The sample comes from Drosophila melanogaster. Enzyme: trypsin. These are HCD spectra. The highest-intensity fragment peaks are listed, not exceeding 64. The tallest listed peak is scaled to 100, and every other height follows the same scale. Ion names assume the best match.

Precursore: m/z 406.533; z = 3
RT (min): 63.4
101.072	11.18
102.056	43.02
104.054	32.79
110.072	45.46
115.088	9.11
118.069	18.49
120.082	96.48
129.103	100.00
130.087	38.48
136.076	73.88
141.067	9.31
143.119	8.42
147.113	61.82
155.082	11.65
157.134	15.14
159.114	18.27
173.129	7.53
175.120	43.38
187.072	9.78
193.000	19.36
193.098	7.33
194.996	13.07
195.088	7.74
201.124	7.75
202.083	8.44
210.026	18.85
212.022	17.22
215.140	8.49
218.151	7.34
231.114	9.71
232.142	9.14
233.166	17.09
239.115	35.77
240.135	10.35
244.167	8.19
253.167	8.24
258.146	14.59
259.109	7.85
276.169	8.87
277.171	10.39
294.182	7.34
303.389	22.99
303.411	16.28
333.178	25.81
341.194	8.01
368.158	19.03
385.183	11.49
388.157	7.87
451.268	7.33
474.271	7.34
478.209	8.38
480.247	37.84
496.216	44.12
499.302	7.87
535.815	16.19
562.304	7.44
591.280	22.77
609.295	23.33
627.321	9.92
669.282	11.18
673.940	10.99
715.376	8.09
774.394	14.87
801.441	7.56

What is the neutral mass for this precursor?
1216.577 Da, i.e. (m/z − 1.00728) × 3.

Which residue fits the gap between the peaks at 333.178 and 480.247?
Peak-to-peak difference 147.069; matches phenylalanine (F), residue mass 147.068.

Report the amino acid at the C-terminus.
Lysine (K)

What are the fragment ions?
147.113,y_1
333.178,y_3
480.247,y_4
239.115,b_2
368.158,b_3
496.216,b_4
129.103,y_1-H2O
130.087,y_1-NH3
258.146,y_2-H2O
478.209,b_4-H2O
609.295,prec^2
101.072,immonium Q
102.056,immonium E
110.072,immonium H
120.082,immonium F

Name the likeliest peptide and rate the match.
THEQIEFGEK - secure, 99%

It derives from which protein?
Solute carrier family 25 protein Shawn (Shawn, Q9VWG0), residues 297 to 306.

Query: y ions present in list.
y1, y3 and y4.

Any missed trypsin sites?
There are none.

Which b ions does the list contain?
b2, b3 and b4.